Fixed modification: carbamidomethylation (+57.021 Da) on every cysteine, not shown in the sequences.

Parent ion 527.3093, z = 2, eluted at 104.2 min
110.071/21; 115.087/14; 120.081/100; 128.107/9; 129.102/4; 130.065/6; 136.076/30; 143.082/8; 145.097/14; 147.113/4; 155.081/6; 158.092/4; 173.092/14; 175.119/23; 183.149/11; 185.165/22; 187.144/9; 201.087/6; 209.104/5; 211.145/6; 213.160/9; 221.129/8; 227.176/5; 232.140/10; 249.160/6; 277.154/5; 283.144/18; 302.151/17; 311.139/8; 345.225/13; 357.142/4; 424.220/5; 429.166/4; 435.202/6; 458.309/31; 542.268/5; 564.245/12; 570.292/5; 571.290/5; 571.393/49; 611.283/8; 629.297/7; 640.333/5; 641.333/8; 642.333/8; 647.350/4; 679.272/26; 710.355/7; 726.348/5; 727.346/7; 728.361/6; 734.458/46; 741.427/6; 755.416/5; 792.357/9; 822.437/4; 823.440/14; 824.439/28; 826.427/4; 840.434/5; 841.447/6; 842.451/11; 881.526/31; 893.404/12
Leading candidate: ATFYLLLGR
P(correct): 99%
Monoisotopic mass: 1052.6019 Da
Precursor error: +2.1 ppm
Intensity explained: 53%
Bond coverage: 7 of 8
Organism: Bombyx mori
Order not fixed by the main ion series: A1-T2
Fragment annotation:
y1	175.119
y2	232.140
y3	345.225
y4	458.309
y5	571.393
y6	734.458
y7	881.526
b2	173.092
y1-NH3	158.092
b2-H2O	155.081
b3-H2O	302.151
a2	145.097
internal LL	227.176
internal YL-CO	249.160
internal YL	277.154
internal FY-CO	283.144
internal FY	311.139
internal FYL	424.220
Imm-F	120.081
Imm-Y	136.076
Probable second peptide in the scan: AAEGLFVTIDEMER/3 at m/z 527.59, with b2 143.082, y3 435.202, y4 564.245, y5 679.272, y6 792.357, y7 893.404

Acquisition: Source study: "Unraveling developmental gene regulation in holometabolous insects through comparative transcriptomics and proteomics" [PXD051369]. Material from Bombyx mori was analysed. Sample conditions: material: whole animal; time: egg, freshly laid (white); stage: egg. Enzyme used for proteolysis: trypsin. Acquisition details: instrument Orbitrap Exploris 480, fragmentation HCD.